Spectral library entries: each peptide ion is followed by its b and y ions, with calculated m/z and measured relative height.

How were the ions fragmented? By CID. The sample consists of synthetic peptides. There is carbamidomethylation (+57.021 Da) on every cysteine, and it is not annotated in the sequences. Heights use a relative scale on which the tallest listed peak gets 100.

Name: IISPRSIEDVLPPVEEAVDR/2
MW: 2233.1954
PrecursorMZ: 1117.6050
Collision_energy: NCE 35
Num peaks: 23
460.25 4 y4
555.81 1 b10(2+)
567.36 2 b5
589.29 5 y5
718.34 2 y6
767.48 2 b7
896.52 12 b8
914.46 7 y8
961.00 4 y17(2+)
1004.52 4 y18(2+)
1011.51 100 y9
1061.06 2 y19(2+)
1110.62 2 b10
1124.59 3 y10
1223.66 80 y11
1320.75 3 b12
1338.69 10 y12
1467.73 2 y13
1516.87 2 b14
1580.82 2 y14
1645.92 5 b15
1667.85 4 y15
1774.96 4 b16

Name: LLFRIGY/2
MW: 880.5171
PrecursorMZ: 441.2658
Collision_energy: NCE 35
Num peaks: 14
182.08 5 y1
227.18 31 b2
239.10 3 y2
328.18 2 y5(2+)
350.73 2 b6(2+)
352.19 2 y3
374.24 2 b3
384.72 2 y6(2+)
508.29 5 y4
530.34 3 b4
643.43 5 b5
655.36 100 y5
700.45 7 b6
768.44 4 y6

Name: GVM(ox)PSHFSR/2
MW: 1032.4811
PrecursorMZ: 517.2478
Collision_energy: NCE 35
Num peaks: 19
157.10 3 b2
175.12 3 y1
262.15 4 y2
273.64 1 y4(2+)
304.13 16 b3
313.14 2 b6(2+)
317.16 2 y5(2+)
365.69 7 y6(2+)
409.22 7 y3
430.19 11 b8(2+)
439.20 100 y7(2+)
488.22 3 b5
546.28 4 y4
625.28 3 b6
633.31 3 y5
730.36 86 y6
772.34 2 b7
859.38 2 b8
877.40 6 y7

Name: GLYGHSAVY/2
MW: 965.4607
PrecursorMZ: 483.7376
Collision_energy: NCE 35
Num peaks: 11
171.11 2 b2
182.08 38 y1
281.15 6 y2
393.20 9 b8(2+)
398.68 12 y7(2+)
528.26 1 b5
615.29 1 b6
633.30 4 y6
686.33 10 b7
785.39 100 b8
796.36 12 y7

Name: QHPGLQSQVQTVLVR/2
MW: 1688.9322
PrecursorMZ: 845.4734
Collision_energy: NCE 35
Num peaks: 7
387.27 9 y3
712.91 100 y13(2+)
715.45 9 y6
814.51 9 y7
1029.61 9 y9
1157.66 5 y10
1424.82 27 y13

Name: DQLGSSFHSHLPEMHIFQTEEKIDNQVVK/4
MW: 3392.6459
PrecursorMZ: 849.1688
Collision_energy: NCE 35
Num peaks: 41
244.09 1 b2
357.18 1 b3
472.28 1 y8(2+)
548.74 2 b10(2+)
587.35 5 y5
605.29 5 b11(2+)
606.29 2 b16(3+)
653.81 3 b12(2+)
702.38 2 y6
718.33 2 b13(2+)
729.04 23 y18(3+)
766.73 6 y19(3+)
783.85 2 b14(2+)
789.41 7 y13(2+)
812.42 2 y20(3+)
815.46 3 y7
817.71 2 b21(3+)
841.43 2 y21(3+)
887.11 5 y22(3+)
898.10 1 b23(3+)
914.48 3 y15(2+)
936.44 8 b24(3+)
943.56 1 y8
959.42 2 b9
965.15 7 y24(3+)
980.00 1 y16(2+)
994.16 13 y25(3+)
1013.17 2 y26(3+)
1017.14 1 b26(3+)
1046.49 1 b18(2+)
1050.86 100 y27(3+)
1072.60 1 y9
1083.19 1 b28(3+)
1093.05 28 y18(2+)
1096.48 3 b10
1149.59 3 y19(2+)
1161.53 5 b20(2+)
1209.56 6 b11
1218.12 2 y20(2+)
1226.06 5 b21(2+)
1261.64 2 y21(2+)

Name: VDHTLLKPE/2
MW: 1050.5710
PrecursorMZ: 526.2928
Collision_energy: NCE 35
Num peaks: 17
215.10 2 b2
227.11 2 b4(2+)
245.11 72 y2
352.16 15 b3
373.21 23 y3
404.24 2 b7(2+)
419.25 100 y7(2+)
452.77 8 b8(2+)
453.21 18 b4
476.76 39 y8(2+)
486.29 32 y4
566.29 22 b5
599.38 23 y5
679.38 46 b6
700.42 34 y6
807.47 27 b7
837.48 7 y7